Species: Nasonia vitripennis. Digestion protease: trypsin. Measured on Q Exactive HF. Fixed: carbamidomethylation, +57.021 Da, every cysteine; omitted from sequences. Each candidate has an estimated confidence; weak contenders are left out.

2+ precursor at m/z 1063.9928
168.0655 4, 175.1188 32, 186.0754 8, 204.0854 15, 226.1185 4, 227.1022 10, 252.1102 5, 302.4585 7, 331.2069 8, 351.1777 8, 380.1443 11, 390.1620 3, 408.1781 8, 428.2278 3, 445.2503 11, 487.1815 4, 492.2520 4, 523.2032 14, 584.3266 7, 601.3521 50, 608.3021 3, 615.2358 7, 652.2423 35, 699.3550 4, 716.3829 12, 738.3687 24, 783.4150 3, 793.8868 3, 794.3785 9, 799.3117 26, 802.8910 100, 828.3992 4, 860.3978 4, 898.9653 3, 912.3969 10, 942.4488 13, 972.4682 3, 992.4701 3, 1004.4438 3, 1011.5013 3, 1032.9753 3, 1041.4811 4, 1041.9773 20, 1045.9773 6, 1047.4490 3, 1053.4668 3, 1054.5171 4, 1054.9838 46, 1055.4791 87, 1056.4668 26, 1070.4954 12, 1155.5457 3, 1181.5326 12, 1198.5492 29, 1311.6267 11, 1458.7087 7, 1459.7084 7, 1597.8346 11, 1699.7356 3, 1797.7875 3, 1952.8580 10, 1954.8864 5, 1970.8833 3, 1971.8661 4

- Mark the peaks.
  y1 175.12 | y3 331.21 | y4 445.25 | y5 601.35 | y6 716.38 | y12^2 738.37 | y13^2 802.89 | y14^2 860.40 | y16^2 992.47 | b3 408.18 | b4 523.20 | b5 652.24 | b6 799.31 | b7 912.40 | b16 1952.86 | y4-NH3 428.23 | y5-NH3 584.33 | y6-NH3 699.36 | y7-NH3 828.40 | y9-NH3 1070.50 | y10-NH3 1198.55 | y11-NH3 1311.63 | y12-NH3 1458.71 | y13-H2O^2 793.89 | y13-NH3^2 794.38 | b2-H2O 227.10 | b3-H2O 390.16 | prec-H2O^2 1054.98 | prec-NH3^2 1055.48 | TYD internal 380.14 | y12-NH3+i 1459.71

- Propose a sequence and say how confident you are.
  [+42.0106]-TTYDEFIQQNEDRNGVR [99%]